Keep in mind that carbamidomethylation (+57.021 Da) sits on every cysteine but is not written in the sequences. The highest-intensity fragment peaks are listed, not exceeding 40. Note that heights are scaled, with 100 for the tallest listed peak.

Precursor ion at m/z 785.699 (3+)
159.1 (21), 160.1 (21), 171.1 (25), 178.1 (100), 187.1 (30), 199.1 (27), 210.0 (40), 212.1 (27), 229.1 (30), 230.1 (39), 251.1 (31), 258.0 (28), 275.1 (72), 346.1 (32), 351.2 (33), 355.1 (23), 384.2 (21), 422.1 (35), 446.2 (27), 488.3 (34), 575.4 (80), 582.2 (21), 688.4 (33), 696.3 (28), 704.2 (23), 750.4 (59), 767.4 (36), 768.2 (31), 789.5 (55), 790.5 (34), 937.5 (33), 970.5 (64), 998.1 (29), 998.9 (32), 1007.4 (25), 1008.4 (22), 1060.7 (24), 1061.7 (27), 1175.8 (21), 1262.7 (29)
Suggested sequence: CNFCNAVVESNGTLTLSHFGK
Confidence: very strong
Competing matches: none in contention
Modifications: only the fixed ones | Chemical formula: C100H155N29O33S2 | Monoisotopic mass: 2354.0784 Da | Intensity explained: 40% | Bonds covered: 11 of 20 | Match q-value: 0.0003 | Precursor neutral mass: 2354.075 Da
Peak annotations:
159.1 21 n/a
160.1 21 n/a
171.1 25 n/a
178.1 100 n/a
187.1 30 y2-NH3
199.1 27 n/a
210.0 40 n/a
212.1 27 n/a
229.1 30 n/a
230.1 39 n/a
251.1 31 n/a
258.0 28 b2-NH3
275.1 72 b2
346.1 32 n/a
351.2 33 y3
355.1 23 n/a
384.2 21 b6^2
422.1 35 b3
446.2 27 n/a
488.3 34 y4
575.4 80 y5
582.2 21 b4
688.4 33 y6
696.3 28 b5
704.2 23 n/a
750.4 59 n/a
767.4 36 b6
768.2 31 n/a
789.5 55 y7
790.5 34 y7+i
937.5 33 n/a
970.5 64 n/a
998.1 29 n/a
998.9 32 n/a
1007.4 25 n/a
1008.4 22 n/a
1060.7 24 y10
1061.7 27 n/a
1175.8 21 n/a
1262.7 29 n/a

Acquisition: Protease for the digest: trypsin. Acquired with HCD fragmentation. The fragment scans are low resolution (about ±0.5 m/z).